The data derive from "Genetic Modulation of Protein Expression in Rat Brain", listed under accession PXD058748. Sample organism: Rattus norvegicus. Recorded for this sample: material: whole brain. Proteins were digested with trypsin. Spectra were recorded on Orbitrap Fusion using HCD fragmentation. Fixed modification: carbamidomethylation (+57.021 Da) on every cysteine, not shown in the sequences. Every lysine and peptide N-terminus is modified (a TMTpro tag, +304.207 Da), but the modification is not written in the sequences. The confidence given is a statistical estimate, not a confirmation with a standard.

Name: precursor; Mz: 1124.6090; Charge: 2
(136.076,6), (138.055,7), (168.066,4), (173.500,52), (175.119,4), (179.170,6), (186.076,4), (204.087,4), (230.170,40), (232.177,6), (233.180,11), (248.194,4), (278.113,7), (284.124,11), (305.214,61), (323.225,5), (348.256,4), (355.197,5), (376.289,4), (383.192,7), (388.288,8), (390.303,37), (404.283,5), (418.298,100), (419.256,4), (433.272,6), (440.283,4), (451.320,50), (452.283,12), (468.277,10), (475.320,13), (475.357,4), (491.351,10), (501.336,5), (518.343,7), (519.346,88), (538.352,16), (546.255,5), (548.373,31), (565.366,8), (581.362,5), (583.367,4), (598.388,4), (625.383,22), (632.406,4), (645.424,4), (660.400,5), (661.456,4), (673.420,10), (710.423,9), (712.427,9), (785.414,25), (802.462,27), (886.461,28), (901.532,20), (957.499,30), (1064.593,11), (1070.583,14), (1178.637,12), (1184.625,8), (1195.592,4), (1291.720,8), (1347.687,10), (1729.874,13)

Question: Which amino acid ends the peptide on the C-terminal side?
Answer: K (lysine).

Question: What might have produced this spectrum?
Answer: LTPGEVYNLATCSSK
Reliability: 99%

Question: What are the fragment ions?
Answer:
136.076 immonium Y
278.113 int(YN)
284.124 int(PGE)
305.214 cleaved tag
383.192 int(PGEV)
390.303 a1
418.298 b1
451.320 y1
491.351 a2
501.336 b2-H2O
519.346 b2
538.352 y2
546.255 int(PGEVY)
598.388 b3-H2O
625.383 y3
645.424 a4
673.420 b4
785.414 y4
802.462 b5
886.461 y5
901.532 b6
957.499 y6
1064.593 b7
1070.583 y7
1178.637 b8
1184.625 y8
1291.720 b9
1347.687 y9
1729.874 y13

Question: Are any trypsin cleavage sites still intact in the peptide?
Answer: No missed cleavages.